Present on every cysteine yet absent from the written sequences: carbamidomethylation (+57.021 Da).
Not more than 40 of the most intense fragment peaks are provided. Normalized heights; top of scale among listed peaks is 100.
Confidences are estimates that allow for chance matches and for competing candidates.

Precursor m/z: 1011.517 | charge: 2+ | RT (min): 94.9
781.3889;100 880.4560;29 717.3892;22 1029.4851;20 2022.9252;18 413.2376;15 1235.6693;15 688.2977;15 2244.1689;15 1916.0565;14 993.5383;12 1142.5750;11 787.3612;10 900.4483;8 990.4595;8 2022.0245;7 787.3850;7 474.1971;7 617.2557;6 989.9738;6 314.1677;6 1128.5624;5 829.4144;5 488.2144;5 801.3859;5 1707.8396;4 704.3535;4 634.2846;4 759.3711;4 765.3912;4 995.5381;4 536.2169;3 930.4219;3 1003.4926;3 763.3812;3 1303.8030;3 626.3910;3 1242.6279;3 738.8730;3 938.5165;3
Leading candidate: AELVCDVIELVPGFM[Oxidation]SVK (0.90)
Mods: oxidation on M15
Elemental formula: C90H148N20O28S2
Theoretical neutral mass: 2021.0213 Da
Share of listed intensity explained: 69%
Cleavages seen: 8 of 17
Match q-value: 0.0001
Interpreted peaks:
| m/z | ion |
|---|---|
| 314.1677 | b3 |
| 413.2376 | b4 |
| 474.1971 | int(VCDV) |
| 488.2144 | int(LVCD) |
| 536.2169 | int(PGFM[Oxidation]S) |
| 688.2977 | b6 |
| 717.3892 | y7-CH4SO |
| 759.3711 | a7 |
| 763.3812 | y7-H2O |
| 781.3889 | y7 |
| 787.3612 | b7 |
| 880.4560 | y8 |
| 900.4483 | b8 |
| 993.5383 | y9 |
| 1029.4851 | b9 |
| 1142.5750 | b10 |
| 1235.6693 | y11 |
| 2022.0245 | prec |

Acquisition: Peptides were generated by digestion with trypsin. The experiment used timsTOF Pro as its mass spectrometer.